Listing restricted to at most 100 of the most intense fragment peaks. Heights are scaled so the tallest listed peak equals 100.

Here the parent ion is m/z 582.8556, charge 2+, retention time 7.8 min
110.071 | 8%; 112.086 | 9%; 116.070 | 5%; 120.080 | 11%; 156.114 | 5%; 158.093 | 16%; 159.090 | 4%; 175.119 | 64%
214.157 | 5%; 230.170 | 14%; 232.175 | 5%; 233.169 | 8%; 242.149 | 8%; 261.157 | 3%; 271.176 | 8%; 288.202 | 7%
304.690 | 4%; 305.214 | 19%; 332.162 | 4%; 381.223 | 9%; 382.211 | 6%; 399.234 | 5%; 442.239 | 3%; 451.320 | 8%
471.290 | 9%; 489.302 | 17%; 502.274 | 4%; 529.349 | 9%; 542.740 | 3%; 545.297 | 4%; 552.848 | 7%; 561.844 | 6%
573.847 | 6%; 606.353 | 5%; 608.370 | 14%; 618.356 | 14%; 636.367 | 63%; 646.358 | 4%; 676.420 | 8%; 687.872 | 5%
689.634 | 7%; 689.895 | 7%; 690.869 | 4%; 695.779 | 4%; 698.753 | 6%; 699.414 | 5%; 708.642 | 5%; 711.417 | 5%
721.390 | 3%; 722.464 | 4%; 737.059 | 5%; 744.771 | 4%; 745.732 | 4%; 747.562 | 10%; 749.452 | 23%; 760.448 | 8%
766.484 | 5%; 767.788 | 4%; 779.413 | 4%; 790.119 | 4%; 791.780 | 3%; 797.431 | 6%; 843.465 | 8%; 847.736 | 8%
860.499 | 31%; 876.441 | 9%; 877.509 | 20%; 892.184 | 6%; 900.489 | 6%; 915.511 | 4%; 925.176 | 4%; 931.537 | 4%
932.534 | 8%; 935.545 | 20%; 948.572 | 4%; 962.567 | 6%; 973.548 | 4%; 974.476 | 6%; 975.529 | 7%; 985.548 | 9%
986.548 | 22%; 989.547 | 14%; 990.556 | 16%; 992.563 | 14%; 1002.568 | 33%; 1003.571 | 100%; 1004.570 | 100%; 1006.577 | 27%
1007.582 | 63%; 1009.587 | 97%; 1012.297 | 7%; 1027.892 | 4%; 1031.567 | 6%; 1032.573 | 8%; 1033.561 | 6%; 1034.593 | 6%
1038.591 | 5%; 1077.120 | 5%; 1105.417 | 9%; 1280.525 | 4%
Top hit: [TMTpro]-PSFLQLR
Chance of being right: 45%
Other contenders: [TMTpro]-PSFIQIR (45%)
Neutral mass: 1163.697 Da
Peak identities, assuming the first:
mz,ion
112.09,R-NH3 immonium
120.08,F immonium
158.09,y(1)-NH3+
175.12,y(1)+
271.18,y(2)-NH3+
288.20,y(2)+
305.21,tag ion
399.23,y(3)-NH3+
471.29,b(2)-H2O+
489.30,b(2)+
529.35,y(4)+
573.85,precursor-H2O++
608.37,a(3)+
618.36,b(3)-H2O+
636.37,b(3)+
676.42,y(5)+
749.45,b(4)+
877.51,b(5)+

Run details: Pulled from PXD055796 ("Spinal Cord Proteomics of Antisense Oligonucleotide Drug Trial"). Origin (species): Homo sapiens. Recorded for this sample: run type: fraction series; material: spinal cord tissue; extract: high-pH reversed-phase peptide fraction; fraction: 23. The protein sample was treated with trypsin for digestion. MS2 spectra: HCD, acquired on Orbitrap Astral.